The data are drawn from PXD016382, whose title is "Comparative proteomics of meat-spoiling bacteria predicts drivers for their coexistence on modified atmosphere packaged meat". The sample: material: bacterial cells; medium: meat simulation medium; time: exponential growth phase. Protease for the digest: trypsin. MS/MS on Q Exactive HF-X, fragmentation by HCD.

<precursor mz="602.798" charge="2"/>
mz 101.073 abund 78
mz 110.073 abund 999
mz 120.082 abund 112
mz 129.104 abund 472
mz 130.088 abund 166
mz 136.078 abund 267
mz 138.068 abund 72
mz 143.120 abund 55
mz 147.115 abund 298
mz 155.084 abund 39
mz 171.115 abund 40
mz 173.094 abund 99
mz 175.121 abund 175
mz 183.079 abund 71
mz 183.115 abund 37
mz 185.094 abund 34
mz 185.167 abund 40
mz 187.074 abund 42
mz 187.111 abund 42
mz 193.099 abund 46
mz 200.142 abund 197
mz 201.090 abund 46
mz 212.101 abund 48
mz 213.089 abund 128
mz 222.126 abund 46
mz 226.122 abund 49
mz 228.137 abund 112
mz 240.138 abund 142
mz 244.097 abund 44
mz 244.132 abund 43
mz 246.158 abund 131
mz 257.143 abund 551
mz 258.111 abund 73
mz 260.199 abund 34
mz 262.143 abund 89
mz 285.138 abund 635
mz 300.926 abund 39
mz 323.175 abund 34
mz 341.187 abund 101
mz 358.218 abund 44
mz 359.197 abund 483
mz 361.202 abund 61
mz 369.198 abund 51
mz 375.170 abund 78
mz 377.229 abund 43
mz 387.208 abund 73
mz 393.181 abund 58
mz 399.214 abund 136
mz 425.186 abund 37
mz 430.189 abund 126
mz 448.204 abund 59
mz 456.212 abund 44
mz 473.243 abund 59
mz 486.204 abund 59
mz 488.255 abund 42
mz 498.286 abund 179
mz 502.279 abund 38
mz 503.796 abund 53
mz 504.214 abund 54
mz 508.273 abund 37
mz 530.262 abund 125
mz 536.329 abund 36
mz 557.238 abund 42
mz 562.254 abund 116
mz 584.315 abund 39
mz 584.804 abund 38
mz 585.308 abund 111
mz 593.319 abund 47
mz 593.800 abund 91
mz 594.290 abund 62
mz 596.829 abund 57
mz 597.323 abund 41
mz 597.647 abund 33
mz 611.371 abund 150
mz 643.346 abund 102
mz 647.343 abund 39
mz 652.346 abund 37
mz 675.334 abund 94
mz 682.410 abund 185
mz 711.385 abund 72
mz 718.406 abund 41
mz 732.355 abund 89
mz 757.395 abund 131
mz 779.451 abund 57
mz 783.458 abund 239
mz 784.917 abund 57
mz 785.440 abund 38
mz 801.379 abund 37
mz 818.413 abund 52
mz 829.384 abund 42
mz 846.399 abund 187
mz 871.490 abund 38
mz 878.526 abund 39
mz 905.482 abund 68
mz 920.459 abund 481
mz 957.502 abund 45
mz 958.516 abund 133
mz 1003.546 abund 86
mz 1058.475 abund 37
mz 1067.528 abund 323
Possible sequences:
- HFYNLGNPDK - secure, 99%
Modified residues: none; Intensity explained: 60%; Order not shown by the fragments: none
Annotation: 110.073 [Imm-H]; 120.082 [Imm-F]; 129.104 [y1-H2O]; 130.088 [y1-NH3]; 136.078 [Imm-Y]; 143.120 [int LG-CO]; 147.115 [y1]; 171.115 [int LG]; 185.094 [int PD-CO]; 200.142 [int NL-CO]; 213.089 [int PD]; 228.137 [int NL]; 244.132 [y2-H2O]; 257.143 [a2]; 262.143 [y2]; 285.138 [b2]; 341.187 [y3-H2O]; 359.197 [y3]; 425.186 [int FYN]; 430.189 [b3-H2O]; 448.204 [b3]; 456.212 [y4-NH3]; 473.243 [y4]; 530.262 [y5]; 594.290 [p-NH3²⁺]; 643.346 [y6]; 647.343 [a5]; 675.334 [b5]; 732.355 [b6]; 757.395 [y7]; 846.399 [b7]; 920.459 [y8]; 1058.475 [b9]; 1067.528 [y9]
Likely also present: EAGYTAIVSHR, 2+, precursor 602.32. Ions: 175.121 [y1]; 201.090 [b2]; 258.111 [b3]; 399.214 [y3]; 498.286 [y4]; 611.371 [y5]; 682.410 [y6]; 783.458 [y7]; 1003.546 [y9]